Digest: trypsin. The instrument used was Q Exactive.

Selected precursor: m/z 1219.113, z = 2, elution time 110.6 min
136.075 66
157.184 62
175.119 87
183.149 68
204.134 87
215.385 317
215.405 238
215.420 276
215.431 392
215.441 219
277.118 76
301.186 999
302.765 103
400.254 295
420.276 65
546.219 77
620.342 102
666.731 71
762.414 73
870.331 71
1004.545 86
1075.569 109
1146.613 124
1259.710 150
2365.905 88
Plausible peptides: {"FEGTEDGVETIIAAIEAAGYVPGK": "90%"}
Modified residues: none
Chemical formula: C109H169N25O38
Calculated monoisotopic mass: 2436.2060 Da
Intensity explained: 52%
Bond coverage: 10 of 23
Order taken from the database: F1-E2, G3-I11, I15-E16, G19-Y20, G23-K24
Matched peaks: 204.13 (y2); 301.19 (y3); 400.25 (y4); 620.34 (y6); 762.41 (y8); 1004.55 (y10); 1075.57 (y11); 1146.61 (y12); 1259.71 (y13); 277.12 (b2); 546.22 (b5-H2O); 136.08 (immonium Y)